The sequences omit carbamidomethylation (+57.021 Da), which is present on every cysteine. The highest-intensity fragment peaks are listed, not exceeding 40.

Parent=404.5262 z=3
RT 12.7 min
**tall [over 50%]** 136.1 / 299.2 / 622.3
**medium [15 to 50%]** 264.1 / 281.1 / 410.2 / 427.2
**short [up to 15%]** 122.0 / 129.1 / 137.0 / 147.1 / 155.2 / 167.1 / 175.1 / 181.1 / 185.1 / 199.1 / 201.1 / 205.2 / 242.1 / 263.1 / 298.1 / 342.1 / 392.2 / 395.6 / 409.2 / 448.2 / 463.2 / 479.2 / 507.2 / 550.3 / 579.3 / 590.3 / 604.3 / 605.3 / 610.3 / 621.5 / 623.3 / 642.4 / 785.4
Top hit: NR[+10.0083]PEDYQGGR[+10.0083]
Conf.: very high
Modified residues: a heavy SILAC label on R2 and a heavy SILAC label on R10; Molecular formula: C36[13C]12H74N10[15N]8O18; Precursor error: -2.2 ppm; Cleavages seen: 7 of 9; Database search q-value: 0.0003; Precursor neutral mass: 1210.557 Da
Identified fragments: 136.1 [imm Y], 167.1 [y1-H2O], 185.1 [y1], 242.1 [y2], 263.1 [b2-H2O], 264.1 [b2-NH3], 281.1 [b2], 299.2 [y3], 410.2 [y4-NH3], 427.2 [y4], 448.2 [b7-H2O 2+], 479.2 [a4], 507.2 [b4], 590.3 [y5], 604.3 [b5-H2O], 622.3 [b5], 623.3 [b5 isotope], 785.4 [b6]

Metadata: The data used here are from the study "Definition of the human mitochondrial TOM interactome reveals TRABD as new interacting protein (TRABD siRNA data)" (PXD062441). The sample material stems from Homo sapiens. Sample details: strain: HEK293 Flp-In T-REx; material: whole cell lysate; medium: SILAC DMEM high glucose with 10% dialyzed FBS; time: 72 h after siRNA transfection; silac mix: TRABD siRNA versus non-targeting siRNA. Cleaved with trypsin. How were the spectra acquired? On Orbitrap Ascend, using HCD. The fragment scans are low resolution (about ±0.5 m/z).